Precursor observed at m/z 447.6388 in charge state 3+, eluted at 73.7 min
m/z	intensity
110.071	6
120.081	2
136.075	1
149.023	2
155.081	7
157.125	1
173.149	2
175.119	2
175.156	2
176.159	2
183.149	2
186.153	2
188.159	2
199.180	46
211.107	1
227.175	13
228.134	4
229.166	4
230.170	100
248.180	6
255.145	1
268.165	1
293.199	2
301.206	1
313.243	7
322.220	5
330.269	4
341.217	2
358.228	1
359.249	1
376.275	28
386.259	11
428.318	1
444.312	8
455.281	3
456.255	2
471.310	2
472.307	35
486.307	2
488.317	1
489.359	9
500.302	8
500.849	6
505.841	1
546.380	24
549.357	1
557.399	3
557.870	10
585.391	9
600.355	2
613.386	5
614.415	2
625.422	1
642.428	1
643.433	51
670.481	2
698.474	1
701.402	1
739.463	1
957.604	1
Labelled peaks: internal PG (155.081), a2 (199.180), b2 (227.175), internal LN (228.134), whole tag (230.170), internal PGL (268.165), y4++ (322.220), b3 (341.217), y1-NH3 (359.249), y1 (376.275), internal NK(tmt)-CO (444.312), internal NK(tmt) (472.307), y2 (489.359), y5++ (500.849), y3 (546.380), y6-NH3++ (549.357), y6++ (557.870), internal LNK(tmt) (585.391), y7++ (614.415), y4-H2O (625.422), y4 (643.433), a4 (670.481), b4 (698.474)
Leading candidate: ILNK(tmt)PGLK(tmt) [strong, 90%] / LLNK(tmt)PGLK(tmt) [very weak, 10%]
These differ only by I and L, which have the same mass.
Monoisotopic mass: 1339.8957 Da
Mass error: -0.8 ppm
Observed mass: 1339.895 Da

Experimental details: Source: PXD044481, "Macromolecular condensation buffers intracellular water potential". Sample: Mus musculus. Recorded for this sample: material: primary lung fibroblasts; tmt channels: control, hypoosmotic, hyperosmotic, low temperature, high temperature (duplicates) mixed in one run. enzyme=trypsin. Fragment spectra were generated by HCD and measured on Q Exactive.